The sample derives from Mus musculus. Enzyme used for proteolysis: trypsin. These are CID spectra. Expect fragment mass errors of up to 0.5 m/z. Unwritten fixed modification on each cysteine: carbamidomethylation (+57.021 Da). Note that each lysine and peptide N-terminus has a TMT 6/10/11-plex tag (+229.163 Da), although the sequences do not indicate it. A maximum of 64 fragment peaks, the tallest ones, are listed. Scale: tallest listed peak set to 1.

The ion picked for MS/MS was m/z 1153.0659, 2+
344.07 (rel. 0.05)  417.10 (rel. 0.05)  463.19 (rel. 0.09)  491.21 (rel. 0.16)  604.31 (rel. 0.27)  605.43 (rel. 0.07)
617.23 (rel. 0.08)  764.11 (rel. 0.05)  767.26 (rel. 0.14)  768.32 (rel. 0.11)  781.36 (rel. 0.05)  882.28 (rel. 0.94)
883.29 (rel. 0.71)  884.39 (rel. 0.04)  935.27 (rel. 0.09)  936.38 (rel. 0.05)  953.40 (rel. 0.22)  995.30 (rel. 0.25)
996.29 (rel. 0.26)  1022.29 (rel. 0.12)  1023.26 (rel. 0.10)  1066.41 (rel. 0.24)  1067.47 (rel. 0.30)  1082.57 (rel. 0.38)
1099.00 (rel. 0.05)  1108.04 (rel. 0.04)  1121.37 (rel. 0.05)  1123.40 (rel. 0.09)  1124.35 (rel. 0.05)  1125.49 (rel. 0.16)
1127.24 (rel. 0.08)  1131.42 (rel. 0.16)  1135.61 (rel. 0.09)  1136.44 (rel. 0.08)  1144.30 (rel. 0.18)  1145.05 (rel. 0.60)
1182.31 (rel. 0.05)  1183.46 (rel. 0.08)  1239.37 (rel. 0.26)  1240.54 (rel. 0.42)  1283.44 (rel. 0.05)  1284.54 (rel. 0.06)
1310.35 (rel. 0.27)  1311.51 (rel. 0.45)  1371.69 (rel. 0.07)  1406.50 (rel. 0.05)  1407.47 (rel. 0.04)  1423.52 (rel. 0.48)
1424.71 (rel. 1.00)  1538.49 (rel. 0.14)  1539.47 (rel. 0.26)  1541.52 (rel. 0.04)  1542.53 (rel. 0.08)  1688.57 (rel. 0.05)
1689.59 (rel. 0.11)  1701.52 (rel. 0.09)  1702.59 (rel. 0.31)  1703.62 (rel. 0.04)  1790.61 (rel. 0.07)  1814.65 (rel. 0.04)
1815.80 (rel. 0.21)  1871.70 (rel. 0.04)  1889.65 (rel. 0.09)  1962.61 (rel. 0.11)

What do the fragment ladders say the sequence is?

Neutral mass 2304.117 Da (precursor m/z 1153.0659, 2+).

y series, C-terminal end first, starting from the mass of water plus a proton (19.018):
y? 417.10: +398.08 = a gap that this step does not resolve
y? 617.23: +200.13 = a mass that would fit A + E, or L/I + S, or T + V
y? 764.11: +146.88 = F
y? 935.27: +171.16 = a mass that would fit G + N
y? 1022.29: +87.02 = S
y? 1182.31: +160.02 = C(+57.02)
y? 1239.37: +57.06 = G
y? 1310.35: +70.98 = A
y? 1423.52: +113.17 = L/I
y? 1538.49: +114.97 = D
y? 1701.52: +163.03 = Y
y? 1814.65: +113.13 = L/I
From the last y ion up to MH+: 490.47 = a mass that would fit C(+57.02) + T, or F + N, or M(+15.99) + N, after taking off the terminal +229.16

b-ion series, N-terminus onward, starting at 1.007 (a proton):
b1 344.07: +343.06 = N with the terminal +229.16
b2 491.21: +147.14 = F
b3 604.31: +113.10 = L/I
b4 767.26: +162.95 = Y
b5 882.28: +115.02 = D
b6 995.30: +113.02 = L/I
b7 1066.41: +71.11 = A
b8 1123.40: +56.99 = G
b9 1283.44: +160.04 = C(+57.02)
b? 1541.52: +258.08 = maybe E + E
b? 1688.57: +147.05 = F

What the steps support is NFLYDLAGCS[gap 171.16]F[gap 200.13][gap 398.08]; they leave the rest open. L stands for leucine or isoleucine, which have the same mass.

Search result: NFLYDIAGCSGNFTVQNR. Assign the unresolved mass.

Gap 171.16 -> GN (171.064)
Gap 200.13 -> TV (200.116)
Gap 398.08 -> QNR (398.203)
The peptide's calculated mass is 2304.116 Da.

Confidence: 99%
Peak labels:
| m/z | ion |
|---|---|
| 882.28 | b5 |
| 1145.05 | parent-NH3²⁺ |
| 1423.52 | y13 |
| 1310.35 | y12 |
| 604.31 | b3 |
| 1239.37 | y11 |
| 995.30 | b6 |
| 1066.41 | b7 |
| 491.21 | b2 |
| 767.26 | b4 |
| 1538.49 | y14 |
| 1022.29 | y9 |
| 1123.40 | b8 |
| 935.27 | y8 |
| 1701.52 | y15 |
| 463.19 | a2 |
| 617.23 | y5 |
| 605.43 | b3+i |
| 1124.35 | b8+i |
| 764.11 | y6 |
| 1688.57 | b13 |
| 417.10 | y3 |
| 344.07 | b1 |
| 1283.44 | b9 |
| 936.38 | y8+i |
| 1182.31 | y10 |
| 1406.50 | y13-NH3 |
| 1814.65 | y16 |
| 1407.47 | y13-NH3+i |
| 1871.70 | b15-NH3 |
| 1541.52 | b12 |